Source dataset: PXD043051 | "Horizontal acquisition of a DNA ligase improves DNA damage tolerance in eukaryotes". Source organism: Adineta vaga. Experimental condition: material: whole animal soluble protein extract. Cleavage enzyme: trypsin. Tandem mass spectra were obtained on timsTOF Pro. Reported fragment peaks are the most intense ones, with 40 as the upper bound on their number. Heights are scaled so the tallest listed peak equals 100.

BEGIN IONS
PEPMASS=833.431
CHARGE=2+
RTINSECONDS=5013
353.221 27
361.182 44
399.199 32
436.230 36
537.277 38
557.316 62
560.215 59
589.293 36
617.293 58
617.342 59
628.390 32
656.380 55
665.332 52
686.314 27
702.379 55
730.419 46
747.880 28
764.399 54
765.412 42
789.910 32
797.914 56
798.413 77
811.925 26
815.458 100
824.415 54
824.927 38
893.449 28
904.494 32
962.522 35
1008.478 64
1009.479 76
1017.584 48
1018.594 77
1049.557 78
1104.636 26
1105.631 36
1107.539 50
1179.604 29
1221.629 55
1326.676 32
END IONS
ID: APATFESFLLLDGER [99%]
PTMs: none; Chemical formula: C76H116N18O24; Calculated mass: 1664.8410 Da; Explained intensity: 35%; Cleavages seen: 7 of 14; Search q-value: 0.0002
Labelled peaks:
- 361.182: y3
- 589.293: y5
- 702.379: y6
- 815.458: y7
- 962.522: y8
- 1049.557: y9
- 797.914: y14²⁺
- 617.293: b6
- 686.314: b7-H2O
- 824.415: precursor-H2O²⁺
- 824.927: precursor-NH3²⁺
- 798.413: y14²⁺ M+1